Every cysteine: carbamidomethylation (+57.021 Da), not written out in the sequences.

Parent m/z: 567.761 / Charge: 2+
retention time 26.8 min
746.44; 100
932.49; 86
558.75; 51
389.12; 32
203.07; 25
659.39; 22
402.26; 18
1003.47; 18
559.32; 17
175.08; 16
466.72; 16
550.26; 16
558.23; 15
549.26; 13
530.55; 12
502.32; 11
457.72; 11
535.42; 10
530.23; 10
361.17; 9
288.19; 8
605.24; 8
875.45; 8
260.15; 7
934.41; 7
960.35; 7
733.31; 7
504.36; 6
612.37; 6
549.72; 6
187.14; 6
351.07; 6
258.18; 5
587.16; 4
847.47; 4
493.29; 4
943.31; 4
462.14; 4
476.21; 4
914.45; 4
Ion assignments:
m/z 288.19: y(2) +LR
m/z 402.26: y(3) +N
m/z 530.23: y(4) +Q
m/z 659.39: y(5) +E
m/z 746.44: y(6) +S
m/z 875.45: y(7) +E
m/z 932.49: y(8) +G
m/z 466.72: y(8)^2
m/z 1003.47: y(9) +A
m/z 502.32: y(9)^2
m/z 203.07: b(2) +MA
m/z 260.15: b(3) +G
m/z 389.12: b(4) +E
m/z 476.21: b(5) +S
m/z 605.24: b(6) +E
m/z 733.31: b(7) +Q
m/z 847.47: b(8) +N
m/z 960.35: b(9) +L
m/z 914.45: y(8)-H2O
m/z 457.72: y(8)-H2O^2
m/z 493.29: y(9)-H2O^2
m/z 587.16: b(6)-H2O
m/z 943.31: b(9)-NH3
m/z 361.17: a(4)
m/z 175.08: a(2) or y(1)
m/z 558.75: prec-H2O^2
Candidate sequences:
  MAGESEQNLR [confident]
Modifications: none | Monoisotopic mass: 1133.5135 Da | Backbone bonds with an ion: 9 of 9 | From protein: Vesicle-fusing ATPase (AB1Y20_005178, A0AB34J5U5)

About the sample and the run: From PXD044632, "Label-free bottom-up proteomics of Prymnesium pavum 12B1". The origin of the sample is Prymnesium parvum. Recorded for this sample: strain: 12B1; material: lyophilized cell pellet; extract: tryptic peptides (urea/SDS lysate). The sample was digested using trypsin. Instrument = Orbitrap Fusion; fragmentation = CID. Fragments were measured at unit resolution, so match them within 0.5 m/z.